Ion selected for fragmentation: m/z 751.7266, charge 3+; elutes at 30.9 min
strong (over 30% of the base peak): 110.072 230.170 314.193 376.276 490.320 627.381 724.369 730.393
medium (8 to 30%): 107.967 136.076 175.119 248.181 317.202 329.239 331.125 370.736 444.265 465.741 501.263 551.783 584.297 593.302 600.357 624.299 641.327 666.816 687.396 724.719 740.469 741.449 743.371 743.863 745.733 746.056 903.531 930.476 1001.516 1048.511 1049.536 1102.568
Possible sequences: {"[TMT6plex]-VDGVSQDATTM[Oxidation]YIHNK[TMT6plex]": "99%"}
Modified residues: a TMT 6/10/11-plex tag on the N-terminus, oxidation on M11 and a TMT 6/10/11-plex tag on K16
Theoretical neutral mass: 2252.1513 Da
Precursor mass error: +3.0 ppm
Share of listed intensity explained: 69%
Bond coverage: 12 of 15
Observed mass: 2252.158 Da
Assigned peaks:
- 110.072: Imm-H
- 136.076: Imm-Y
- 230.170: cleaved tag
- 314.193: y3(2+)
- 329.239: b1
- 331.125: internal SQD
- 370.736: y4(2+)
- 376.276: y1
- 444.265: b2
- 490.320: y2
- 600.357: b4
- 627.381: y3
- 687.396: b5
- 730.393: precursor-CH4SO(3+)
- 740.469: y4
- 745.733: precursor-H2O(3+)
- 746.056: precursor-NH3(3+)
- 903.531: y5
- 930.476: b7
- 1001.516: b8
- 1102.568: b9

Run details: Sample organism: Rattus norvegicus. The sample: material: adenohypophysis; multiplexed conditions: negative control and GnRH (gonadorelin) treated. The protein sample was treated with trypsin for digestion. Run on Q Exactive HF, fragmented with HCD.